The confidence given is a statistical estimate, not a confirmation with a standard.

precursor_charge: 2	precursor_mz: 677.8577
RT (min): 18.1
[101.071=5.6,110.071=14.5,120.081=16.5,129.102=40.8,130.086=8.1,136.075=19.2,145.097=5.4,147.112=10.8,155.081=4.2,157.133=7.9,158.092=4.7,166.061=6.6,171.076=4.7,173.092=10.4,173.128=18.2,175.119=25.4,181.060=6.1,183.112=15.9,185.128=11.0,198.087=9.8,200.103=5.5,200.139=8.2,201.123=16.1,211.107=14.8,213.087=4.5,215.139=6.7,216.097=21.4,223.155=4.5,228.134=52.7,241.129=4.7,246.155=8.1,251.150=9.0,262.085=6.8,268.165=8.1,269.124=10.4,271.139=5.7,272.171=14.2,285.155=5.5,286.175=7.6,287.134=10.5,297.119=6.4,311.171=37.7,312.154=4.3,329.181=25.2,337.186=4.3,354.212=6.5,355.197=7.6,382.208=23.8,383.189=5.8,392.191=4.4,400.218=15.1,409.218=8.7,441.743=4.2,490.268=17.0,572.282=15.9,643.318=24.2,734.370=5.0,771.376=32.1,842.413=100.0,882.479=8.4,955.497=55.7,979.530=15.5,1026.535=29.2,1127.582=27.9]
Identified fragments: 842.413 y7+; 955.497 y8+; 228.134 b2+; 311.171 b3-H2O+; 771.376 y6+; 1026.535 y9+; 1127.582 y10+; 175.119 y1+; 329.181 b3+; 643.318 y5+; 382.208 b4-H2O+; 216.097 internal NT; 136.075 imm. Y; 572.282 y4+; 400.218 b4+; 211.107 b2-NH3+; 185.128 internal AI; 287.134 internal NTA; 173.092 internal TA; 269.124 internal NTA-H2O; 198.087 internal NT-H2O; 409.218 y3+; 200.139 a2+; 246.155 y2+; 268.165 internal TAI-H2O; 157.133 internal AI-CO; 286.175 internal TAI; 383.189 b4-NH3+; 271.139 internal AQA; 101.071 imm. Q; 200.103 internal AQ; 145.097 internal TA-CO; 158.092 y1-NH3+; 392.191 y3-NH3+; 312.154 b3-NH3+; 155.081 internal TA-H2O
Sequences that fit: {"LNTAIAQAYYAR": "99%"}
Intensity explained: 70%
Protein's organism: Methanothermobacter thermautotrophicus
Order not shown by the fragments: L1-N2

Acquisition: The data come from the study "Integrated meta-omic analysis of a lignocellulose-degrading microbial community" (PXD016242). The sample: organism: SEM1b microbial consortium (Ruminiclostridium thermocellum, Coprothermobacter proteolyticus, Methanothermobacter thermautotrophicus and others); material: cells from culture; medium: spruce cellulose medium; time: 18 h. enzyme=trypsin. Acquisition: HCD on Q Exactive.